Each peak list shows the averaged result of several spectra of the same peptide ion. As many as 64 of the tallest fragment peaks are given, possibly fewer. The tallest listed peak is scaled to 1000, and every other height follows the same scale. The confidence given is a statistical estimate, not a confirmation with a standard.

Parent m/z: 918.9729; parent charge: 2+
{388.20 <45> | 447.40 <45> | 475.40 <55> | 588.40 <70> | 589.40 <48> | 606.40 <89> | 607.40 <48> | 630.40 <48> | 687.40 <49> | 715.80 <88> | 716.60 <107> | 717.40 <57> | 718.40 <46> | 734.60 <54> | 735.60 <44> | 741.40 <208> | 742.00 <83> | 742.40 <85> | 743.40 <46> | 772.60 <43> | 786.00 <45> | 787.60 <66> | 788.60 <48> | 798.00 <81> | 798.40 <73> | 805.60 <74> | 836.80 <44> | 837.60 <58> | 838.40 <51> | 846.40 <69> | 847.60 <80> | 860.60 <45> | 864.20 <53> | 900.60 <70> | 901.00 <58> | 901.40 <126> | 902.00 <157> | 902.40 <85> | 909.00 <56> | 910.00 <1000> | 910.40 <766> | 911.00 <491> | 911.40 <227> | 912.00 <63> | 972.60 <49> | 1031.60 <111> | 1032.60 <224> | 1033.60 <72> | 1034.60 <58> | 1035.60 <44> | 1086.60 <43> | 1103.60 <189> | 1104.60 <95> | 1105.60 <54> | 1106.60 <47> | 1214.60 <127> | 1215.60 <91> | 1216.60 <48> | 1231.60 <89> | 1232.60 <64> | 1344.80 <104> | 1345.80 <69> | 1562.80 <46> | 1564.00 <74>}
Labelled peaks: y6+ = 630.40 | y7+ = 687.40 | y8+ = 847.60 | y10+ = 1032.60 | y11+ = 1103.60 | y12+ = 1231.60 | y13+ = 1344.80 | y14++ = 741.40 | y15++ = 798.00 | b5+ = 606.40 | b6+ = 734.60 | b7+ = 805.60 | b14+ = 1562.80 | y11-NH3+ = 1086.60 | y12-NH3+ = 1214.60 | b4-H2O+ = 475.40 | b5-H2O+ = 588.40 | b6-H2O+ = 716.60 | b7-H2O+ = 787.60 | b9-H2O+ = 972.60 | parent-H2O++ = 910.00 | y10+ isotope = 1033.60 | y11+ isotope = 1104.60 | y12-NH3+ isotope = 1215.60 | y12+ isotope = 1232.60 | y13+ isotope = 1345.80
Leading candidate: EILHLQAGQC(cam)GNQIGAK (99%)
Chemical formula: C77H129N25O25S
Calculated monoisotopic mass: 1835.9312 Da
Matched intensity: 47%
Cleavages seen: 10 of 16
Residues the ladder does not order: E1-I2, G8-Q9, N12-I14, G15-K17

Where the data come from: The material is from Danio rerio. Fragmentation mode: CID. The fragment scans are low resolution (about ±0.5 m/z).